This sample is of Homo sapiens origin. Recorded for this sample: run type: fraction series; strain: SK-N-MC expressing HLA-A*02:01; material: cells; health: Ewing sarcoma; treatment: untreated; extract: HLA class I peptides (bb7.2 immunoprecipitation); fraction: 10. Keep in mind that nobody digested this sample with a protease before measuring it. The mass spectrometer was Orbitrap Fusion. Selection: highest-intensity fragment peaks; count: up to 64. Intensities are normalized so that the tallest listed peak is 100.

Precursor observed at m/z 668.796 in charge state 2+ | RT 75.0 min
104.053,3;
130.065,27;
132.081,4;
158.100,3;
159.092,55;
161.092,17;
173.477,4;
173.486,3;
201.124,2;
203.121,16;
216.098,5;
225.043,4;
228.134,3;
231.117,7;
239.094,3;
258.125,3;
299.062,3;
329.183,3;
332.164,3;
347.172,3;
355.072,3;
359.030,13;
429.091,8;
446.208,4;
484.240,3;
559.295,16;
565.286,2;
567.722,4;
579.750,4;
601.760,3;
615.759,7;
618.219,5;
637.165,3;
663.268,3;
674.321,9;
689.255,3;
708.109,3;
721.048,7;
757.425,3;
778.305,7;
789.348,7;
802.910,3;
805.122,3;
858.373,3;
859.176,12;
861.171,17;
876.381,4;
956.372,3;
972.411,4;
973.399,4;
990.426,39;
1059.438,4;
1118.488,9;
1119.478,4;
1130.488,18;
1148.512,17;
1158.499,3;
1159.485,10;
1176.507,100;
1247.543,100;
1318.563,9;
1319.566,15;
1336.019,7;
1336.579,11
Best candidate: MVTNLDDSNWAA, firm
PTMs: none
Molecular formula: C56H85N15O21S
Calculated monoisotopic mass: 1335.5765 Da
Explained intensity: 66%
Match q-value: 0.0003
Protein match: Nuclear pore complex protein Nup107 (NUP107, P57740)
Location: 101-112
Measured neutral mass: 1335.577 Da
Matched peaks:
104.053,immonium M
159.092,immonium W
161.092,y2
201.124,int. VT
203.121,a2
216.098,int. TN
228.134,int. NL
231.117,b2
258.125,int. WA
329.183,int. TNL
332.164,b3
347.172,y3
446.208,b4
559.295,b5
663.268,y6
674.321,b6
778.305,y7
789.348,b7
858.373,b8-H2O
876.381,b8
972.411,b9-H2O
973.399,b9-NH3
990.426,b9
1148.512,a10
1158.499,b10-H2O
1159.485,b10-NH3
1176.507,b10
1247.543,b11